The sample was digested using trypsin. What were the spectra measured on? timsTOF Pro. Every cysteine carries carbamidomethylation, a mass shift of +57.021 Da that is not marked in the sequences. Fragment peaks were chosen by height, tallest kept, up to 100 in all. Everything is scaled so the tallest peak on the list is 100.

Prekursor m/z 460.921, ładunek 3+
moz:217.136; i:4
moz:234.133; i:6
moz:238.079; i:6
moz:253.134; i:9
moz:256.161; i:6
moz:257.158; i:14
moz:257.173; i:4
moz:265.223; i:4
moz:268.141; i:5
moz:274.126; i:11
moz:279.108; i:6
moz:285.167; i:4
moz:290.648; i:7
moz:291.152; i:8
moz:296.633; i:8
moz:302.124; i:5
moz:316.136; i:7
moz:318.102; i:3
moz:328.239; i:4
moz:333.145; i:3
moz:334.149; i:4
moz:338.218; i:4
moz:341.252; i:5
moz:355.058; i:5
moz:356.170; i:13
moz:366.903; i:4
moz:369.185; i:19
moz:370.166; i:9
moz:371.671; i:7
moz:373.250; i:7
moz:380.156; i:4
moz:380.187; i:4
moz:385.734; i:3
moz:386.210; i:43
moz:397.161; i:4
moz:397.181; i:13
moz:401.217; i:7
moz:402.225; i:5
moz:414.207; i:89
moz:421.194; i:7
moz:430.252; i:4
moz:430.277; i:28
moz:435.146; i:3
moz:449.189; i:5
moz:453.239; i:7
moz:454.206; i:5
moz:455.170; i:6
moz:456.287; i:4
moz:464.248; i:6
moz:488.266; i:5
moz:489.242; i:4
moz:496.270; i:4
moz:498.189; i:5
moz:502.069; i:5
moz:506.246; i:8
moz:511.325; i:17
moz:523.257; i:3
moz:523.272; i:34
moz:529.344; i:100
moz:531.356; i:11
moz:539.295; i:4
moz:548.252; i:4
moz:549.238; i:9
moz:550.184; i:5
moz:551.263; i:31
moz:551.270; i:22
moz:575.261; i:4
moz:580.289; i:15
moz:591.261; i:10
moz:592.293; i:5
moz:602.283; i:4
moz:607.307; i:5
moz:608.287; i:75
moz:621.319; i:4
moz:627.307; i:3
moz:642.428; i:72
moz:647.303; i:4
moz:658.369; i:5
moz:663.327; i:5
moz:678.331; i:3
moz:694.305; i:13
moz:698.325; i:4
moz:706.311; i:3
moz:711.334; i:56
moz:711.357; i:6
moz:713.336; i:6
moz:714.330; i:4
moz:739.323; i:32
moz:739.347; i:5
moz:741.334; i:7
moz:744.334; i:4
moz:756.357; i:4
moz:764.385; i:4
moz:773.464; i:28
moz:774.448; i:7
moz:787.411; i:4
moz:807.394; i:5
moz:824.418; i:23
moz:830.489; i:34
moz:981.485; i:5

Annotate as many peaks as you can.
y2-NH3 (257.158) | a2 (257.173) | b2-NH3 (268.141) | b2 (285.167) | b6^2+ (370.166) | y3 (373.250) | a3 (386.210) | b3-NH3 (397.181) | internal GMIV (401.217) | b3 (414.207) | y4 (430.277) | internal EHGM (455.170) | a4 (523.272) | y5 (529.344) | b4 (551.270) | a5 (580.289) | b5-NH3 (591.261) | b5 (608.287) | y6 (642.428) | a6 (711.334) | b6 (739.323) | y7 (773.464) | y8 (830.489)

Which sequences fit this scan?
RQEHGMIVGVVR (prob. 99%)